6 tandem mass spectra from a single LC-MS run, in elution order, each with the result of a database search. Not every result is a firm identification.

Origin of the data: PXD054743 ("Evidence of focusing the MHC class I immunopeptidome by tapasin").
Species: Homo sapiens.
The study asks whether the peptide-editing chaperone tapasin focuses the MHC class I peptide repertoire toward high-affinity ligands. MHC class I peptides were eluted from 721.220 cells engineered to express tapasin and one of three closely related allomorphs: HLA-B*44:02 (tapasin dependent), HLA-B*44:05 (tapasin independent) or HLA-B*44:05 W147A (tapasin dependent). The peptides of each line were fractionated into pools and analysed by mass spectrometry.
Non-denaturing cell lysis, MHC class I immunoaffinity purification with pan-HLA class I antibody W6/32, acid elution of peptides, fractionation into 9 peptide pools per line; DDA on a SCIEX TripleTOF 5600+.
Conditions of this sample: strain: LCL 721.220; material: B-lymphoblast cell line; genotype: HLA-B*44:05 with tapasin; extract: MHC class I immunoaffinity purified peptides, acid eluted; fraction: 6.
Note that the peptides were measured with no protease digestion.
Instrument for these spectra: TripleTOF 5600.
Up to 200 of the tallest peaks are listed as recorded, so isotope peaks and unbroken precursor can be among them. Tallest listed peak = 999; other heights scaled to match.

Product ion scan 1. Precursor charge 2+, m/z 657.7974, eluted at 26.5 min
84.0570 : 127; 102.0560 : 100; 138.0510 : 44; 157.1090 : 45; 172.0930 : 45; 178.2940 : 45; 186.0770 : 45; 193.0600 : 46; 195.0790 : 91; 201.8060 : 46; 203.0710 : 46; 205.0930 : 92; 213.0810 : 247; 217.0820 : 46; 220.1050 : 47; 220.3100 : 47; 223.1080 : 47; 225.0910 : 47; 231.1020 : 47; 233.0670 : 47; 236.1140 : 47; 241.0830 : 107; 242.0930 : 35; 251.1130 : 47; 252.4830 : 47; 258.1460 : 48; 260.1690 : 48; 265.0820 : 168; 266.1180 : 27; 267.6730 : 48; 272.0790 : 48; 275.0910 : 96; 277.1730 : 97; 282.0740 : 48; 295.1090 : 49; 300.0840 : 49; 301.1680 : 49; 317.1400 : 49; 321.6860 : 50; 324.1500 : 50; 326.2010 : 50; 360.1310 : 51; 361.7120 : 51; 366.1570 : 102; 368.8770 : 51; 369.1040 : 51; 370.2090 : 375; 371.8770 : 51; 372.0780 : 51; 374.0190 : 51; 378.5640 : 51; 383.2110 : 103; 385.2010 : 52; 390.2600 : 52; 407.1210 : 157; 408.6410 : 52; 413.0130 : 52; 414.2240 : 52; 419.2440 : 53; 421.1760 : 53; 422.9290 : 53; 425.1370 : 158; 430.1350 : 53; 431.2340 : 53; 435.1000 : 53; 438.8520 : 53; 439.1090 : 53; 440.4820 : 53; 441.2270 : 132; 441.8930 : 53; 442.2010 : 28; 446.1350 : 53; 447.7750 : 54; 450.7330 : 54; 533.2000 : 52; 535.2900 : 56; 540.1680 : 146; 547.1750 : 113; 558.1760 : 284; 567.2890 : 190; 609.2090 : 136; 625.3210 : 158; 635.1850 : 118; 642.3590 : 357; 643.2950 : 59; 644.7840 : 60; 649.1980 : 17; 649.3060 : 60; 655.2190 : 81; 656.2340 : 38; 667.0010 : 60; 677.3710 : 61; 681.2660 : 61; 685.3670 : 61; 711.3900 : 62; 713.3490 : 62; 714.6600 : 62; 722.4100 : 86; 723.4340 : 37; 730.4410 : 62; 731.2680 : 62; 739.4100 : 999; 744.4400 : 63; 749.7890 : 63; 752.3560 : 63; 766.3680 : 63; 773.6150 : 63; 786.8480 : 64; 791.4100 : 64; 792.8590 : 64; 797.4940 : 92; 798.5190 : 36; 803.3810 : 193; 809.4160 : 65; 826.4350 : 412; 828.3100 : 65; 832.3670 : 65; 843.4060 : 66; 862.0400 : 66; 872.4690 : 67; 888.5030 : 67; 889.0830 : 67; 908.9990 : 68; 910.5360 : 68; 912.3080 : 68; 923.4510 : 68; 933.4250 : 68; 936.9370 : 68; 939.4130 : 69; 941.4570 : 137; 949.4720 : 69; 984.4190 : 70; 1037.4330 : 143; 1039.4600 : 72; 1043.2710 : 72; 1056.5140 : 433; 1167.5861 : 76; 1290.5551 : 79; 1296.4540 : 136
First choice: EEDDSPPERQI
Estimated probability: 0.98
Also possible: -
Interpreted peaks: y5 (642.3590), y5++ (321.6860), y6 (739.4100), y6++ (370.2090), y7 (826.4350), y8 (941.4570), y9 (1056.5140), y5-NH3 (625.3210), y7-NH3 (809.4160), y8-H2O (923.4510), y9-NH3 (1039.4600), b2-H2O (241.0830), b5-H2O (558.1760), b6-H2O (655.2190), b9-H2O (1037.4330), a1 (102.0560), a2 (231.1020)

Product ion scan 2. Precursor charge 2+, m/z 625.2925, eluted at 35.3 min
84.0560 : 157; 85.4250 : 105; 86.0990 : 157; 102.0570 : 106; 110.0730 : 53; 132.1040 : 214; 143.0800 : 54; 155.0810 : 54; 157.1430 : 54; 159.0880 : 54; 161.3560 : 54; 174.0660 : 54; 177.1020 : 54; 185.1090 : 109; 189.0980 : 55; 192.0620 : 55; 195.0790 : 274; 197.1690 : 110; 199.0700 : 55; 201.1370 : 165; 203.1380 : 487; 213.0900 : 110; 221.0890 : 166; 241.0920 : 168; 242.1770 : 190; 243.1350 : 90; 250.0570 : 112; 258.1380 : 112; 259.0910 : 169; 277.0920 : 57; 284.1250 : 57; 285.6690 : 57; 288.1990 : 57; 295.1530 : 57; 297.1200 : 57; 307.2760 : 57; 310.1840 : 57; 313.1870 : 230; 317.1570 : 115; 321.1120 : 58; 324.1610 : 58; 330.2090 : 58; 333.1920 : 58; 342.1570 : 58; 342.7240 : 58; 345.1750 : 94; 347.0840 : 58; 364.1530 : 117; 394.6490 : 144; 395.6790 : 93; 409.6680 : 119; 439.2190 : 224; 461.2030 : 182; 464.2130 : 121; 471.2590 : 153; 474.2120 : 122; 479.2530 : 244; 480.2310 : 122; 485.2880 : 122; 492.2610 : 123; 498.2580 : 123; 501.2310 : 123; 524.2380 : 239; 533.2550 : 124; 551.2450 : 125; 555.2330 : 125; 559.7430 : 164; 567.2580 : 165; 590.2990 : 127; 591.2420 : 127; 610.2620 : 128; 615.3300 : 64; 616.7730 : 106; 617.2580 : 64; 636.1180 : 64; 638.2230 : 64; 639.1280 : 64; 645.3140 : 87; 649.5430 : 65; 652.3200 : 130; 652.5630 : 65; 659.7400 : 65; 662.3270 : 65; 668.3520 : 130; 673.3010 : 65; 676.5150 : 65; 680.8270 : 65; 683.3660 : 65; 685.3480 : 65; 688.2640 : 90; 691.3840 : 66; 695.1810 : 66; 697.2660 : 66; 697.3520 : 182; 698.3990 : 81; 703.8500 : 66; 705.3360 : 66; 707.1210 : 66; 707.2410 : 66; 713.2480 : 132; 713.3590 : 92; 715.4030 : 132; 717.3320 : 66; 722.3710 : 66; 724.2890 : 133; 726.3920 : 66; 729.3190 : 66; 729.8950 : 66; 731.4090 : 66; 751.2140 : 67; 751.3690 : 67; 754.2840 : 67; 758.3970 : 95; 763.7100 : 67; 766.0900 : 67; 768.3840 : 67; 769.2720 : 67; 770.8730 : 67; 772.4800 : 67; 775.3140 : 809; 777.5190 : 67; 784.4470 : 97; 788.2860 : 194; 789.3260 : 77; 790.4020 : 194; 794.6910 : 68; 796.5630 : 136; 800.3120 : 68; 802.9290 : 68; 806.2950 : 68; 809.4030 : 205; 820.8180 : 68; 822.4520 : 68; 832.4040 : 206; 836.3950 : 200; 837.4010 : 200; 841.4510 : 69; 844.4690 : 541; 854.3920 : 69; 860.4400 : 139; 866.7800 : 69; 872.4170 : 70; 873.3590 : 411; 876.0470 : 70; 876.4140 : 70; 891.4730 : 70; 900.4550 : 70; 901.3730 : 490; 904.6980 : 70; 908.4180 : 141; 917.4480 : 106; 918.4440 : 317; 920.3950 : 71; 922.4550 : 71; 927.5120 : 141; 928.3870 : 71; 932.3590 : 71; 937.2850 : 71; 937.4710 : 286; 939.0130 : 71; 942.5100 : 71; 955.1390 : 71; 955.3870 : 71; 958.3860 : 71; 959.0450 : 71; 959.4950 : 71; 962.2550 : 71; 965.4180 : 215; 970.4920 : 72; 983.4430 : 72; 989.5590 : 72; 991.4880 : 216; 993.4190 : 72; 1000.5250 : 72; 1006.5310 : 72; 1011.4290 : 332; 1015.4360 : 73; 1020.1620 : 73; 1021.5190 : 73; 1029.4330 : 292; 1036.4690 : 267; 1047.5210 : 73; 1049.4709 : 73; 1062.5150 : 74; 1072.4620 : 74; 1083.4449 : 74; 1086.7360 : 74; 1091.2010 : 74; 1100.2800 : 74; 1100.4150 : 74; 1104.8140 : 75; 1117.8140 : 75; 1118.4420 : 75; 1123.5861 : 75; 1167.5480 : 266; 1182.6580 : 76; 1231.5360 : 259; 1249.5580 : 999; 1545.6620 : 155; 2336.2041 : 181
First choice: EEM(ox)EDRLQAL
Estimated probability: 0.99
Also possible: -
Interpreted peaks: y1 (132.1040), y2 (203.1380), y6 (715.4030), y7 (844.4690), y8 (991.4880), b2 (259.0910), b6 (806.2950), b9++ (559.7430), y3-H2O (313.1870), b6-H2O (788.2860), b6-H2O++ (394.6490), b7-H2O (901.3730), b8-CH4SO (983.4430), b8-H2O (1029.4330), a1 (102.0570), prec-NH3++ (616.7730), L/I immonium (86.0990)

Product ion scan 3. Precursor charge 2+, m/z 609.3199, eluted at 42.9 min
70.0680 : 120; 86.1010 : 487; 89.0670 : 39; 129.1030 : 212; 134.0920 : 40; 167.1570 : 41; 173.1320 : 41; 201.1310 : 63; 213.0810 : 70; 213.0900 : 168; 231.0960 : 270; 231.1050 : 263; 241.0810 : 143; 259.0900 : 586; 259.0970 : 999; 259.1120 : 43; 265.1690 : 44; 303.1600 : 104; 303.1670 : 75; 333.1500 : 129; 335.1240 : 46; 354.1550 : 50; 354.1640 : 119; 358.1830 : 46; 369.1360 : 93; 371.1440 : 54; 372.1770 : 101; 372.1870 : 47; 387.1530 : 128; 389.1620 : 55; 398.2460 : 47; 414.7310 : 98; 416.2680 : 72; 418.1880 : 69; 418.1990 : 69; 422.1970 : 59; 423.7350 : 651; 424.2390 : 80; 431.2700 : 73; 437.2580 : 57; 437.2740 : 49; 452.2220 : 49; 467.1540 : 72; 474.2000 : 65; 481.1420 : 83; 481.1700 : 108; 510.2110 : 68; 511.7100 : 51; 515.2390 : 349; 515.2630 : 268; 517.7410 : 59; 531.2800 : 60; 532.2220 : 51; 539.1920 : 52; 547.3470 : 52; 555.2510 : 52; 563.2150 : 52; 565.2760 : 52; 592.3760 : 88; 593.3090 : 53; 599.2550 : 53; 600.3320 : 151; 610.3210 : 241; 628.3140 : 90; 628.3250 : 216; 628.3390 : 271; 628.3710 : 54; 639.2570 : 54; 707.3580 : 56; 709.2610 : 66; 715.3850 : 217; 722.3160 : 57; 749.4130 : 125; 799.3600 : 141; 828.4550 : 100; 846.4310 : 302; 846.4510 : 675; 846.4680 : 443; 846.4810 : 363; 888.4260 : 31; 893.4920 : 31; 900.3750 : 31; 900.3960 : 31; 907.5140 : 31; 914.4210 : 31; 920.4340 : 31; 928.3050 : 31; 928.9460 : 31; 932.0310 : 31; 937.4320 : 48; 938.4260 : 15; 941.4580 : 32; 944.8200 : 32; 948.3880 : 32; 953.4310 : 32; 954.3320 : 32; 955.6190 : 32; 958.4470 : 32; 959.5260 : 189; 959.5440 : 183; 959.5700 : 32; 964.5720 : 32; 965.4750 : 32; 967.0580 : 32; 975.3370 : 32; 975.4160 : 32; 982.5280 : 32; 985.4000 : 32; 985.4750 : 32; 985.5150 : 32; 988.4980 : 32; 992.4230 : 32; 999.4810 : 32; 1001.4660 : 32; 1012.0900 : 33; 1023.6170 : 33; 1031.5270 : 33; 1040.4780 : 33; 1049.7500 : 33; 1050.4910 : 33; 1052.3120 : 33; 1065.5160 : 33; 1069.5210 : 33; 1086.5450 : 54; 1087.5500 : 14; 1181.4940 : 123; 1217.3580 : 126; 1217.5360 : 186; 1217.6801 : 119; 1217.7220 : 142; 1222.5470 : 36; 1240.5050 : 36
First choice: EEIPDSSKISL
Estimated probability: 0.95
Also possible: -
Interpreted peaks: y5 (547.3470), y7 (749.4130), y8 (846.4510), y8++ (423.7350), y9 (959.5440), b2 (259.0900), b3 (372.1770), b9 (999.4810), b10 (1086.5450), y5-H2O++ (265.1690), y8-H2O (828.4550), y8-H2O++ (414.7310), b2-H2O (241.0810), b3-H2O (354.1640), b10-NH3 (1069.5210), a2 (231.0960), SSK internal (303.1670), PDSS internal (387.1530), P immonium (70.0680), y8++ iso1 (424.2390), b10 iso1 (1087.5500)

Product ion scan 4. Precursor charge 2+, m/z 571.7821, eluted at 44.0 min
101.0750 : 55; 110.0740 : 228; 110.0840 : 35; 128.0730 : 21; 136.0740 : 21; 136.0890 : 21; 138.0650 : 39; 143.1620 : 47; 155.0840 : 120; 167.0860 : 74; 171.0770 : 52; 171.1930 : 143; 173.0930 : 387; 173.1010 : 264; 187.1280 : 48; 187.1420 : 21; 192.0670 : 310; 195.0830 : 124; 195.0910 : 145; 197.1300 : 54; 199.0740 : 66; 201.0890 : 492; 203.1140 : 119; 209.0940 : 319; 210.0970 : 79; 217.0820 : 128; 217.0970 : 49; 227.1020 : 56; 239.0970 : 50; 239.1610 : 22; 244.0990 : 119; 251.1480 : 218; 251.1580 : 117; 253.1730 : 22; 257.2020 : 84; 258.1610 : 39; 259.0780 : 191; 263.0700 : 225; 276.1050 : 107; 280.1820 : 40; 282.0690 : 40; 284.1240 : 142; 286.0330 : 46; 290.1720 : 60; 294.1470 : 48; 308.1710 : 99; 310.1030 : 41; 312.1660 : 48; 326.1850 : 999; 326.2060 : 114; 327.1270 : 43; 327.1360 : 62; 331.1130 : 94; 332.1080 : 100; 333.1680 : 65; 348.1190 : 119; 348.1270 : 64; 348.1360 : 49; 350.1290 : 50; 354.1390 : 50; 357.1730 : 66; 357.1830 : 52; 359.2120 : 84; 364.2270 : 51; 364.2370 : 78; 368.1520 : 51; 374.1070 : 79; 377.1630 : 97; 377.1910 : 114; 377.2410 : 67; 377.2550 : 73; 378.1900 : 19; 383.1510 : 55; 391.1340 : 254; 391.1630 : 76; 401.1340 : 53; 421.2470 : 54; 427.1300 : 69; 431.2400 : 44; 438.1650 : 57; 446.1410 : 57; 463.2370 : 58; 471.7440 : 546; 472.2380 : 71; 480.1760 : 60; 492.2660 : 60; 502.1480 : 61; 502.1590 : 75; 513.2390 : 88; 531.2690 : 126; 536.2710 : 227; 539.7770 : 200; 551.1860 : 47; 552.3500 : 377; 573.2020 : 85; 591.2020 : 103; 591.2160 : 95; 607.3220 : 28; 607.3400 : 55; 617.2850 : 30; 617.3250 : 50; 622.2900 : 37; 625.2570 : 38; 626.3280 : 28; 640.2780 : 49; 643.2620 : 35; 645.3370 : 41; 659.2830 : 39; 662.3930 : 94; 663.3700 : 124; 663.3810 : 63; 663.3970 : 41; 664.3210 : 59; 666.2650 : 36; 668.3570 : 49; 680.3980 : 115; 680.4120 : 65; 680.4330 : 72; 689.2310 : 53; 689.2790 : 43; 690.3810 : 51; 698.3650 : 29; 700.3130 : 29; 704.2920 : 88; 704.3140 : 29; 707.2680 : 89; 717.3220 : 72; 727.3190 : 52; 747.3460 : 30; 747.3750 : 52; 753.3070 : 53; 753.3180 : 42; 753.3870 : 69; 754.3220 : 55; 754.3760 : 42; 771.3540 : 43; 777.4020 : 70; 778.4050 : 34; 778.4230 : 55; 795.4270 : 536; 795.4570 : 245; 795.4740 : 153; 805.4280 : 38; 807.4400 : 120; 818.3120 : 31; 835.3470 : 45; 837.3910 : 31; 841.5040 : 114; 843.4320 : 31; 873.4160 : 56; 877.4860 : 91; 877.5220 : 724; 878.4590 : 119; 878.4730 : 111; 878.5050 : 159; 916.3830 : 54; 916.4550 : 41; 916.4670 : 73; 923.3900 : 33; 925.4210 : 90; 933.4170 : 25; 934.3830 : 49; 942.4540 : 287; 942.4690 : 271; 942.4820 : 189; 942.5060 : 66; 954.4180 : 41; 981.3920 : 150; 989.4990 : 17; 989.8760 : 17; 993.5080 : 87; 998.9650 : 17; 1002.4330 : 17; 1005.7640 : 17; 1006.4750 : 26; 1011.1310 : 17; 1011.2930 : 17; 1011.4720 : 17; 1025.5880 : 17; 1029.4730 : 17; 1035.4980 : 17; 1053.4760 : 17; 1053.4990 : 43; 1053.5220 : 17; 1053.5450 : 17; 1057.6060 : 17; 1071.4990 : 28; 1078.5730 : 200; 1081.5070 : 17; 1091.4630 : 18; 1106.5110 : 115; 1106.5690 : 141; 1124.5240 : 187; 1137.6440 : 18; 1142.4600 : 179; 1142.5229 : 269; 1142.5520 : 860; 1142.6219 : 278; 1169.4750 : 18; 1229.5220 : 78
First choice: AEM(ox)DQILHGL
Estimated probability: 0.99
Also possible: -
Interpreted peaks: y3 (326.1850), y5 (552.3500), y6 (680.4120), y7 (795.4270), y8 (942.4690), y8++ (471.7440), y9 (1071.4990), y9++ (536.2710), b2 (201.0890), b3 (348.1190), b5 (591.2020), b6 (704.2920), b8 (954.4180), b9 (1011.4720), y3-H2O (308.1710), y6-NH3 (663.3810), y7-NH3 (778.4230), y8-CH4SO (878.4730), y9-H2O (1053.4990), b3-CH4SO (284.1240), a2 (173.0930), prec-CH4SO++ (539.7770), prec (1142.5520), ILH internal (364.2370), H immonium (110.0740)

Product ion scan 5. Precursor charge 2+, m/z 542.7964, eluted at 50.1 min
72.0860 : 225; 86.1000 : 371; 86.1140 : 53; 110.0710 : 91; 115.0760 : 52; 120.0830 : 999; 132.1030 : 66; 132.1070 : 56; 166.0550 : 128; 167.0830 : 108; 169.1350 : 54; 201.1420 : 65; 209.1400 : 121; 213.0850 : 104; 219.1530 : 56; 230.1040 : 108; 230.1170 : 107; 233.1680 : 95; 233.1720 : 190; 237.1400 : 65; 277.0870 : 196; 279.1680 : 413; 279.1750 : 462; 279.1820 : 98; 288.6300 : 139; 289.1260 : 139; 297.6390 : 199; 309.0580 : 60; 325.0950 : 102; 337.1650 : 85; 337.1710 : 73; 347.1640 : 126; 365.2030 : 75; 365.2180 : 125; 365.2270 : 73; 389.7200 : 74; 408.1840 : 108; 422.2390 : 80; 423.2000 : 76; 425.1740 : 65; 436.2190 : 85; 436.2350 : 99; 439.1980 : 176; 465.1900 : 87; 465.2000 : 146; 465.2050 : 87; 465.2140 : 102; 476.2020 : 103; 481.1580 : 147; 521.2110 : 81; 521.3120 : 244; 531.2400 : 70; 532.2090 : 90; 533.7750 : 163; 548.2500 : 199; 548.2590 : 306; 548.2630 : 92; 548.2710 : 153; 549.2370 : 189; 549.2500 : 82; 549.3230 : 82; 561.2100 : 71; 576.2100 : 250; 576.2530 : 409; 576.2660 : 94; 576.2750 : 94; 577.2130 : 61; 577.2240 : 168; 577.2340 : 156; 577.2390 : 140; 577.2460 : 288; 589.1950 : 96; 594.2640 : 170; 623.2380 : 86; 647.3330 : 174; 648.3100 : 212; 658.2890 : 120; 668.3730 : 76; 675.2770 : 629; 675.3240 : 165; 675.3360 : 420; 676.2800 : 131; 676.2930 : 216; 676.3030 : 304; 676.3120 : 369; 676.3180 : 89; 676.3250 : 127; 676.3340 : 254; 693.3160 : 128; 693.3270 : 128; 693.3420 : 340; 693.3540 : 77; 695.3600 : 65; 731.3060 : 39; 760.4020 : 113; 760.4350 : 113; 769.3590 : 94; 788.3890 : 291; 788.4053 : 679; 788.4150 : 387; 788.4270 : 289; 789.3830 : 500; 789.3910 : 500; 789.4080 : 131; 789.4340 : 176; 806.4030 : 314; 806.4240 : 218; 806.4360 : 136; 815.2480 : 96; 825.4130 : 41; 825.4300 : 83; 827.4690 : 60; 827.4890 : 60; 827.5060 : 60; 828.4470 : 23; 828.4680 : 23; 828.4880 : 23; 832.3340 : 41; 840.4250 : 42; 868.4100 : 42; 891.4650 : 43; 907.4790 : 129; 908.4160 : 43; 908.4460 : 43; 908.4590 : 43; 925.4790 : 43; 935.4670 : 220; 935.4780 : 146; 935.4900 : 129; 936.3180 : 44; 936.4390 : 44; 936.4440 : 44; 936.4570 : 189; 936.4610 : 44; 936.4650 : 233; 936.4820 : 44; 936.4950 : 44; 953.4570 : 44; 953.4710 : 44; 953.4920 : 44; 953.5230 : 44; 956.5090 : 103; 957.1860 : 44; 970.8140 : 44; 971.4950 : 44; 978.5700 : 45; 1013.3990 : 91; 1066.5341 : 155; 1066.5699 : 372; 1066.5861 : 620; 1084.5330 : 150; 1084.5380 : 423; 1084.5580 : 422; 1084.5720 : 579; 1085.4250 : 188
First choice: QEAQHVLFL
Estimated probability: 0.90
Also possible: -
Interpreted peaks: y1 (132.1030), y2 (279.1680), y7 (827.4690), y8 (956.5090), b5 (594.2640), b5++ (297.6390), b6 (693.3270), b6++ (347.1640), b7 (806.4240), b8 (953.4710), b4-H2O (439.1980), b5-H2O (576.2530), b5-NH3 (577.2340), b5-H2O++ (288.6300), b5-NH3++ (289.1260), b6-H2O (675.3240), b6-NH3 (676.3030), b7-H2O (788.4053), b7-NH3 (789.3910), b8-H2O (935.4780), b8-NH3 (936.4570), a2 (230.1170), a8 (925.4790), prec-H2O++ (533.7750), prec (1084.5720), H immonium (110.0710), F immonium (120.0830)

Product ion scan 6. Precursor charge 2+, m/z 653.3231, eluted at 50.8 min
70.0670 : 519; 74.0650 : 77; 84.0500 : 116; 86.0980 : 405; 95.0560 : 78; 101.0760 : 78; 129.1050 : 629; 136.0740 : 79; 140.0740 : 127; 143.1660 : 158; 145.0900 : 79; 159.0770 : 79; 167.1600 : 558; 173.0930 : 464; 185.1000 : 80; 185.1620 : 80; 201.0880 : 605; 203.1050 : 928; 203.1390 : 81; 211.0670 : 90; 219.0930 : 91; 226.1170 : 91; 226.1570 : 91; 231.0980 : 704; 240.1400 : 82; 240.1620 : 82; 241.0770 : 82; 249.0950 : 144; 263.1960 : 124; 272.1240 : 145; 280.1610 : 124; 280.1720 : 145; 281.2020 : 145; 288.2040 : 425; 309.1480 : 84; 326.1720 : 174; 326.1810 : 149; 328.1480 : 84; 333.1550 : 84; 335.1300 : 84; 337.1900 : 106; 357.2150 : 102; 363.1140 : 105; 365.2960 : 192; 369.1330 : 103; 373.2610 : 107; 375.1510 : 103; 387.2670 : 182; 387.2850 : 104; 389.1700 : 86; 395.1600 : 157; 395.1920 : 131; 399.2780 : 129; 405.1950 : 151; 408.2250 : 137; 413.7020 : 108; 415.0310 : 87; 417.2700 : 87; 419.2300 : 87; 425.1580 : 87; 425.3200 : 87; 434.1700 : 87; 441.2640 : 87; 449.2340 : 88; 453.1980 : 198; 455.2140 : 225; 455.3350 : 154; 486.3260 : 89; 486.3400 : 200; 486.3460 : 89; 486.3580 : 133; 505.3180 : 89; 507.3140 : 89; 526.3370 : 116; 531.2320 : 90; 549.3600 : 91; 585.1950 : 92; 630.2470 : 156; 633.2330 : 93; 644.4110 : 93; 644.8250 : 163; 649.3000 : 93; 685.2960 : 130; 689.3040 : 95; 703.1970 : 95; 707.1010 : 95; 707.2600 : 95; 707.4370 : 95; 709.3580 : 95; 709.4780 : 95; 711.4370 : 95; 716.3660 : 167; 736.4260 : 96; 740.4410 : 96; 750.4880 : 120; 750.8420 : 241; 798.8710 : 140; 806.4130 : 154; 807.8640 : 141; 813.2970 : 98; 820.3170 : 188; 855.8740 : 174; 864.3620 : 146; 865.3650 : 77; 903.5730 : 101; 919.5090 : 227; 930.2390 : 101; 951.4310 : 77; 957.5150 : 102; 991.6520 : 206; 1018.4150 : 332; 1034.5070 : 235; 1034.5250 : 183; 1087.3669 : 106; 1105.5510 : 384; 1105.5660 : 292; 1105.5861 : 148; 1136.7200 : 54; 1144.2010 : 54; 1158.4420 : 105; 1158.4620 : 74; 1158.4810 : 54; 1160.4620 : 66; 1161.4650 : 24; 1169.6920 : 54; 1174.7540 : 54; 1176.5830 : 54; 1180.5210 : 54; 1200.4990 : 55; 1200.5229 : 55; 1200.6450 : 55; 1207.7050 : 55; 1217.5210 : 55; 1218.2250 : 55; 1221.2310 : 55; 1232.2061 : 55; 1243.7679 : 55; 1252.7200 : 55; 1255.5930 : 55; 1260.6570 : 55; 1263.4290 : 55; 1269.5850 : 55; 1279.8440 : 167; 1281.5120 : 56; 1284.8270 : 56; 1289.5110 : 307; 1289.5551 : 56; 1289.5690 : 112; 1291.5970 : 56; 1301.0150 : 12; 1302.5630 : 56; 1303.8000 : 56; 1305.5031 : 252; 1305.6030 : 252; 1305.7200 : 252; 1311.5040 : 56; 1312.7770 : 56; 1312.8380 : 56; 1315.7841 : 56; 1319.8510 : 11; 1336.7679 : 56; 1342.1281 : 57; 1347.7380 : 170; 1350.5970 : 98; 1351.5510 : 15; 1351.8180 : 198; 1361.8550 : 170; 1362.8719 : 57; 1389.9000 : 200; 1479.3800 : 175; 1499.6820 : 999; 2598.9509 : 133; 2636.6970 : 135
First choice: unassigned